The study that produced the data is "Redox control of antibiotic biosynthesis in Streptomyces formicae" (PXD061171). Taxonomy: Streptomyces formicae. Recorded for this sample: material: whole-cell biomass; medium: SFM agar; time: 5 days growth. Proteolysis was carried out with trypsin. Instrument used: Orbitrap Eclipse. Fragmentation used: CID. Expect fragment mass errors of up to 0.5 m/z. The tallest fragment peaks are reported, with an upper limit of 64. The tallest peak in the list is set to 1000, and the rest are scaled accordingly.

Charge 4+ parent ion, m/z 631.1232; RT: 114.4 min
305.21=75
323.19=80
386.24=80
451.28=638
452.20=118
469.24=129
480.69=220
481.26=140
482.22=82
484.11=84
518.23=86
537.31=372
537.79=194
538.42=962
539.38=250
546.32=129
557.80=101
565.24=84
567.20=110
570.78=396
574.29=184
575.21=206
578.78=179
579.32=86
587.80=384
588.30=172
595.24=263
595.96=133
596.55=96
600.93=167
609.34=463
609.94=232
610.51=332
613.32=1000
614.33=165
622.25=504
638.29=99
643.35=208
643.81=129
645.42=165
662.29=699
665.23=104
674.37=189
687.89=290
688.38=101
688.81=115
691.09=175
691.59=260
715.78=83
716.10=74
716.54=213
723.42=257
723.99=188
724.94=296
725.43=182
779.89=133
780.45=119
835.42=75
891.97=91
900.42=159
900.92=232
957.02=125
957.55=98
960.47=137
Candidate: (tmtpro)-QLVADELTEAALQLLASK(tmtpro) [0.99]
Modifications: a TMTpro tag on the N-terminus and a TMTpro tag on K18
Molecular formula: C100[13C]14H195N23[15N]4O35
Calculated mass: 2520.4660 Da
Share of listed intensity explained: 36%
Cleavages seen: 14 of 17
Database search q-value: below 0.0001
Protein's organism: Streptomyces formicae
Assigned peaks: 305.21 y3^2 | 323.19 b3^2 | 451.28 y1 | 452.20 y1 iso1 | 538.42 y2 | 539.38 y2 iso1 | 546.32 b2 | 609.34 y3 | 609.94 y9^2 | 645.42 b3 | 674.37 y10^2 | 687.89 b10^2 | 716.10 y11-H2O^2 | 716.54 b4 | 723.42 b11^2 | 724.94 y11^2 | 779.89 b12^2 | 900.42 b14^2 | 957.02 b15^2 | 960.47 b6